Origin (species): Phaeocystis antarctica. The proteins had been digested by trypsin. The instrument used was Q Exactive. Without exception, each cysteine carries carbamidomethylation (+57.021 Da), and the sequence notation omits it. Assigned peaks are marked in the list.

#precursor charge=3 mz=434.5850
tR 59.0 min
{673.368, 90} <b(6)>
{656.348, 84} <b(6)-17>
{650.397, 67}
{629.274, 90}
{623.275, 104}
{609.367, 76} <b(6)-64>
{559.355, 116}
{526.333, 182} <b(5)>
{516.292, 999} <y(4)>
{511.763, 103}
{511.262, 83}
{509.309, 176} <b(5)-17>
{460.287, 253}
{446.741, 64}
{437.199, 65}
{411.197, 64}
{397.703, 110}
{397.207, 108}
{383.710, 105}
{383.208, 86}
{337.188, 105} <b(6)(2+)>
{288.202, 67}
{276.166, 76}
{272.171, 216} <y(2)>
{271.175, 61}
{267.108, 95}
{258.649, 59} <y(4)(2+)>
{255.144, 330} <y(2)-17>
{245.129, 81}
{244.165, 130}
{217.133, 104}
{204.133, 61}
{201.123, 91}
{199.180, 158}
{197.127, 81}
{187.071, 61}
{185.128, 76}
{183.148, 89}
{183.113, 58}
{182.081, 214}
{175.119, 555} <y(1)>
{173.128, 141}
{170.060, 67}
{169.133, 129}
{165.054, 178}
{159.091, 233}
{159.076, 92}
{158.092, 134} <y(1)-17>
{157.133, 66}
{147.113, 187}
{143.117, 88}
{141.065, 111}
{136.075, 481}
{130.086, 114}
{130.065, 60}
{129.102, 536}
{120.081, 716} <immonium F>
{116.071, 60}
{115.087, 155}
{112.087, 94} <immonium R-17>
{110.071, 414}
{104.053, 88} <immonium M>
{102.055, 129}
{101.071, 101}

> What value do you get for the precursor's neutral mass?
Neutral mass = 3 × (m/z − 1.00728) = 1300.733 Da.

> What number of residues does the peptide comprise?
11 amino acid residues.

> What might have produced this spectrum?
KLAVNM[Oxidation]IPFPR
Match probability: 0.99

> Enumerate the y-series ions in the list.
y1, y2 and y4.

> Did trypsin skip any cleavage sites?
1: after K1.